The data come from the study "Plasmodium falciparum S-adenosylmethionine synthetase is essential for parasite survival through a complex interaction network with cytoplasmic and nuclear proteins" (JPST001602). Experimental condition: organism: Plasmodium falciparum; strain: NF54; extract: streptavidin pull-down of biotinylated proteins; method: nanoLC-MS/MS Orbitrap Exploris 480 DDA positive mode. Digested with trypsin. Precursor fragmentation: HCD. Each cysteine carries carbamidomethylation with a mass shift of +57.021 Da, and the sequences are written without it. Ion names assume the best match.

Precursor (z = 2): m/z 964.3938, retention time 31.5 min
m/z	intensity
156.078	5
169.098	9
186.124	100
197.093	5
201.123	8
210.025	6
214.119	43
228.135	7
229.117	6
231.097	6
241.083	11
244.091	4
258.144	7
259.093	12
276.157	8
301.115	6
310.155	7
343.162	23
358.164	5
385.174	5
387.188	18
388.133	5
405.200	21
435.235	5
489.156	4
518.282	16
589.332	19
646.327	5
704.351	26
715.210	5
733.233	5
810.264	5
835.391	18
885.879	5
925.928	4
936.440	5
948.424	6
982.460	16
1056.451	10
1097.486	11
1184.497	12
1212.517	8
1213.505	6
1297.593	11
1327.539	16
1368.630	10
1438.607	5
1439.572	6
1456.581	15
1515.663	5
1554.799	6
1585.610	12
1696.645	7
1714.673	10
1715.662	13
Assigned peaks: 276.157 is y2+ +EK; 405.200 is y3+ +E; 518.282 is y4+ +I; 704.351 is y6+ +DA; 835.391 is y7+ +M; 982.460 is y8+ +F; 1097.486 is y9+ +D; 1212.517 is y10+ +D; 1327.539 is y11+ +D; 1456.581 is y12+ +E; 1585.610 is y13+ +E; 1714.673 is y14+ +E; 214.119 is b2+ +NV; 343.162 is b3+ +E; 258.144 is y2-H2O+; 387.188 is y3-H2O+; 1439.572 is y12-NH3+; 1696.645 is y14-H2O+; 197.093 is b2-NH3+; 186.124 is a2+; 201.123 is internal VE-CO; 229.117 is internal VE; 231.097 is internal EE-CO; 241.083 is internal EE-H2O; 259.093 is internal EE; 358.164 is internal VEE; 1715.662 is y14+ M+1
What it could be:
- NVEEEDDDFMDAIEEK 0.99
Modifications: none | Formula: C79H118N18O36S | Explained intensity: 71% | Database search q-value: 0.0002 | Neutral mass: 1926.773 Da